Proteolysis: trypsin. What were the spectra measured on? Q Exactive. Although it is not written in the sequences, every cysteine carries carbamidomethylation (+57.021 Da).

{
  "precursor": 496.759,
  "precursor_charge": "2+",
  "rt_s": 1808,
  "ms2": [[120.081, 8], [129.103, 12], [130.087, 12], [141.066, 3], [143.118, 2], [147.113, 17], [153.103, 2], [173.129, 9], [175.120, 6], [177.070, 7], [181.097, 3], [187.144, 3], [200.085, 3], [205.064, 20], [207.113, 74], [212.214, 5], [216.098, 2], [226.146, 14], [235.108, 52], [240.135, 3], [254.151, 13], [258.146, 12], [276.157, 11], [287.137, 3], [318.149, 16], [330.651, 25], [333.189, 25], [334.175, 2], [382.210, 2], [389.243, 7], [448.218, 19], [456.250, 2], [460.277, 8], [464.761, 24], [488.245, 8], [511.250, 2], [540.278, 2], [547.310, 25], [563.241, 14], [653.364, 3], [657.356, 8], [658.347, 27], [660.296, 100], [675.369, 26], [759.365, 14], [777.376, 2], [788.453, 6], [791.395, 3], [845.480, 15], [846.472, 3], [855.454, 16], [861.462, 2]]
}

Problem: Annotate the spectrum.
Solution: y1 +K at 147.113, y2 +E at 276.157, y3 +L at 389.243, y4 +A at 460.277, y5 +S at 547.310, y6 +Q at 675.369, y7 +L at 788.453, y8 +G at 845.480, b2 +M(ox)G at 205.064, b3 +L at 318.149, y1-H2O at 129.103, y1-NH3 at 130.087, y2-H2O at 258.146, y6-H2O at 657.356, y6-NH3 at 658.347, b2-CH4SO at 141.066, b3-CH4SO at 254.151, b4-CH4SO at 382.210, b6-CH4SO at 540.278, b7-CH4SO at 653.364, a2 at 177.070, p-CH4SO²⁺ at 464.761, p-NH3²⁺ at 488.245, QSA internal at 287.137

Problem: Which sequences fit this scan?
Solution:
1. M(ox)GLQSALEK, confident, 99%
Further peaks fit a co-eluting peptide: SFVPDDTGR (2+, m/z 497.24): y1 at 175.120, b2 at 235.108, y3 at 333.189, b3 at 334.175, y4 at 448.218, y5 at 563.241, y6 at 660.296, y7 at 759.365